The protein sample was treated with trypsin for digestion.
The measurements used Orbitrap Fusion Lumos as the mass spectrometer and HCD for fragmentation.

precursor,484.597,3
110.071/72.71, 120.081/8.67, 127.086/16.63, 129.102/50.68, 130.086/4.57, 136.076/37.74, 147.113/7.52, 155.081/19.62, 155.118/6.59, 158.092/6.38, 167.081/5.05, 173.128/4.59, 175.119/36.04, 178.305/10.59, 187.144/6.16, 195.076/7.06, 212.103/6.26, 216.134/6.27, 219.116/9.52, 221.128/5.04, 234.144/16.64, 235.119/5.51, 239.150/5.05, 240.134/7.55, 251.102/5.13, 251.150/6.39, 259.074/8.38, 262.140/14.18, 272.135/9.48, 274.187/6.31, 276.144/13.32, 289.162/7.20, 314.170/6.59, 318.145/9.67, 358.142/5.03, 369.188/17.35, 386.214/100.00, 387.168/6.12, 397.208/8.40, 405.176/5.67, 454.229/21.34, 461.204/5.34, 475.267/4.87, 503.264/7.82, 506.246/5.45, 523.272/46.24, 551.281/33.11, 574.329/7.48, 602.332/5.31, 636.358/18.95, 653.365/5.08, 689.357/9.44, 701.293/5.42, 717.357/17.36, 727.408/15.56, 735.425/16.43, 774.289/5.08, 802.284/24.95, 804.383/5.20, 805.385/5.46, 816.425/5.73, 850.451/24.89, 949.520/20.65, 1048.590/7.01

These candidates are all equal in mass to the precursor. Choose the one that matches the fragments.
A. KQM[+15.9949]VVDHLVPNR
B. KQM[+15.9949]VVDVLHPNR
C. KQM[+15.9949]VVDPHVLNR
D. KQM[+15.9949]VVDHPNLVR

The answer is B. Ion matches (b and y): 11 for A, 15 for B, 10 for C and 10 for D.

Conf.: very high
Peak labels: {"Imm-H": 110.071, "b2-H2O++": 120.081, "y1-NH3": 158.092, "y1": 175.119, "int(PN)": 212.103, "int(HP)": 235.119, "b2-H2O": 239.150, "b2-NH3": 240.134, "int(LH)": 251.150, "y4++": 262.140, "y2-NH3": 272.135, "y2": 289.162, "int(VVD)": 314.170, "y3-NH3": 369.188, "y3": 386.214, "b3-NH3": 387.168, "int(M[+15.9949]VVD)": 461.204, "y8++": 475.267, "b4": 503.264, "y4-NH3": 506.246, "y4": 523.272, "b5": 602.332, "y5": 636.358, "b6-CH4SO": 653.365, "b6": 717.357, "y6": 735.425, "b7": 816.425, "y7": 850.451, "y8": 949.520, "y9": 1048.590}